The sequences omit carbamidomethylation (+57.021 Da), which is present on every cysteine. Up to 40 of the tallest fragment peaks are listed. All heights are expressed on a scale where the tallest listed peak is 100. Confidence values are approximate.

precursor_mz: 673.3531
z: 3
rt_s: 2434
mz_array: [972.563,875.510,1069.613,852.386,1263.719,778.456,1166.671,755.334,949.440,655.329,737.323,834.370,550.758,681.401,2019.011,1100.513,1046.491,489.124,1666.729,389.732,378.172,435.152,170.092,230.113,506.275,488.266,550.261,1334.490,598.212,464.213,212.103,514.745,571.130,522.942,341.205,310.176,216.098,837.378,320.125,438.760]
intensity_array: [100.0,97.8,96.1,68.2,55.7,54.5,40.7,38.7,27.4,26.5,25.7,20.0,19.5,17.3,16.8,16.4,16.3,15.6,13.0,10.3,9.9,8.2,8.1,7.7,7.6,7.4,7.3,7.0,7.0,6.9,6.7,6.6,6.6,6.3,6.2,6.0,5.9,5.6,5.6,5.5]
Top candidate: QTAYQYPPPPPPPPPSRK 0.99
PTMs: none
Theoretical neutral mass: 2017.0421 Da
Explained intensity: 76%
Cleavages seen: 9 of 17
Protein match: Probable ATP-dependent RNA helicase DDX17 (DDX17, Q92841)
Location: 712-729
Protein's organism: Homo sapiens
Observed mass: 2017.037 Da
Residues the ladder does not order: Q1-T2, A3-Y4, Q5-Y6, P13-K18
Peak assignments:
972.563	y9
875.510	y8
1069.613	y10
852.386	b7
1263.719	y12
778.456	y7
1166.671	y11
755.334	b6
949.440	b8
737.323	b6-18
834.370	b7-18
681.401	y6
1046.491	b9
389.732	y7^2
230.113	b2
464.213	b4
212.103	b2-18
341.205	y6^2

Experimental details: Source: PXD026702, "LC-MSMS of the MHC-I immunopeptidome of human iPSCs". Sample species: Homo sapiens. Recorded for this sample: strain: Fibro-iPSC; material: cells; treatment: untreated; extract: MHC class I immunoprecipitation (W6/32). The samples were not digested with a protease. The experiment used Q Exactive HF as its mass spectrometer.